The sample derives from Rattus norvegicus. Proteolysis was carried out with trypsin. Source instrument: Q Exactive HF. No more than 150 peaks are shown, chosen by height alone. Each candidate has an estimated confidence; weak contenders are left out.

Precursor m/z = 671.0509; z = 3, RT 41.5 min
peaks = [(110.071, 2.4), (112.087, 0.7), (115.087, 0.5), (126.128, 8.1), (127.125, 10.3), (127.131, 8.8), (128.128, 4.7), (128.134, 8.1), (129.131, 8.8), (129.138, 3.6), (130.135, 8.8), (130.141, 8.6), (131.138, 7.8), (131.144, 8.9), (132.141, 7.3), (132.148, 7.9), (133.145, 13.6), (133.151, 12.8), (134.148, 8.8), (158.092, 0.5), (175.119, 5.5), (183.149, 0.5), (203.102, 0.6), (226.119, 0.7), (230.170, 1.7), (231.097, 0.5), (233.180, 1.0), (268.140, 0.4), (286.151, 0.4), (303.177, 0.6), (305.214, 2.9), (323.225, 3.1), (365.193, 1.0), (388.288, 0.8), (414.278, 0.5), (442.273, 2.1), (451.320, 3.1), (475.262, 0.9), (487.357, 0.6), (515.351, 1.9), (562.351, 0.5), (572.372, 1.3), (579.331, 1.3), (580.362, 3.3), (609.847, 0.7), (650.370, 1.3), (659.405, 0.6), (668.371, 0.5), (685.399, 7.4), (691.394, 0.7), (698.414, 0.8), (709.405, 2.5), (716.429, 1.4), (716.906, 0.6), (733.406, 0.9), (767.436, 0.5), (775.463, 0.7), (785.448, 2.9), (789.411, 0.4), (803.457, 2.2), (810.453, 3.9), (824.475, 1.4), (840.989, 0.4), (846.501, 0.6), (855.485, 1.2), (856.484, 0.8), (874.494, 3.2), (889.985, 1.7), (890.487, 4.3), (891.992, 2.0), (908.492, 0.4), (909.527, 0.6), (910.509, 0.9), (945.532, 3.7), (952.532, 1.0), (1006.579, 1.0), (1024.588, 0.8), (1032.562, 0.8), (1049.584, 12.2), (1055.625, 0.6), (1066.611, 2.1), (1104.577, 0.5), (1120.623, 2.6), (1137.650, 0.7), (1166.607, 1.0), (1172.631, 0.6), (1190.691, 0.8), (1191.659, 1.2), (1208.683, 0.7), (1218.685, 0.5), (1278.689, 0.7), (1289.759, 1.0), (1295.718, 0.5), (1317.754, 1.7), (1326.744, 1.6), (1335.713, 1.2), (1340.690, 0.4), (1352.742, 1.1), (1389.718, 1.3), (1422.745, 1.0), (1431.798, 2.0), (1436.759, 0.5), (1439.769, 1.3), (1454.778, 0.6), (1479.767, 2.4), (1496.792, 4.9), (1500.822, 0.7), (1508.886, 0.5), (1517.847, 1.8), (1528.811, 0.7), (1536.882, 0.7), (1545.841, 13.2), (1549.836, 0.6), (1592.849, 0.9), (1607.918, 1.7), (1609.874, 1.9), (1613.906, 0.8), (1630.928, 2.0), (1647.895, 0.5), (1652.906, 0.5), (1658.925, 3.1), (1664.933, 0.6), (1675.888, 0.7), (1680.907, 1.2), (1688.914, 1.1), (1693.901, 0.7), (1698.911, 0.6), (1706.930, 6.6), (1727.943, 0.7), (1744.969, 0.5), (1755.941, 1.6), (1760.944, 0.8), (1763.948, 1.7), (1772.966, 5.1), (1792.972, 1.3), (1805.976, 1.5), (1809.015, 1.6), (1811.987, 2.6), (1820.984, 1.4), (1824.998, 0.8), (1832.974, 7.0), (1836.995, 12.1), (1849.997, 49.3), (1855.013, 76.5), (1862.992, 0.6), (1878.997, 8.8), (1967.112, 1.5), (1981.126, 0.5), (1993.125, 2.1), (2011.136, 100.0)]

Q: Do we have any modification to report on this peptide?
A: Yes, modified as follows: a TMTpro tag on the N-terminus.

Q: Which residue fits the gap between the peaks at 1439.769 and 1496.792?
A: The gap equals 57.023 and corresponds to glycine (G), which has a residue mass of 57.021.

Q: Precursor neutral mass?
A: 2010.131 Da; that is (m/z − 1.00728) times 3.

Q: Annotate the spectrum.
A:
ion	m/z
Imm-R-NH3	112.087
tag reporter	126.128
tag reporter	127.125
tag reporter	127.131
tag reporter	128.128
tag reporter	128.134
tag reporter	129.131
tag reporter	129.138
tag reporter	130.135
tag reporter	130.141
tag reporter	131.138
tag reporter	131.144
tag reporter	132.141
tag reporter	132.148
tag reporter	133.145
tag reporter	133.151
tag reporter	134.148
y1-NH3	158.092
y1	175.119
y2-NH3	286.151
y2	303.177
cleaved tag	305.214
y4	475.262
a2	487.357
b2	515.351
b3	572.372
b4	659.405
y6-NH3	668.371
y6	685.399
b5-H2O	698.414
b5	716.429
a6	775.463
b6-H2O	785.448
b6	803.457
y7-NH3	824.475
a7	846.501
b7	874.494
b16-NH3²⁺	910.509
b8	945.532
y8-NH3	952.532
y9-NH3	1049.584
y9	1066.611
y10-NH3	1120.623
y10	1137.650
y11-NH3	1191.659
y11	1208.683
y12-NH3	1278.689
y12	1295.718
b11	1326.744
y13-NH3	1335.713
y13	1352.742
y14-NH3	1422.745
y14	1439.769
y15-NH3	1479.767
y15	1496.792
a13	1508.886
b13	1536.882
y16-NH3	1592.849
b14	1607.918
y16	1609.874
p	2011.136

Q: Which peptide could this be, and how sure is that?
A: [+304.2071]-PLGSGSAAPQRPIATQR
Posterior probability: 99%
Other candidates: n/a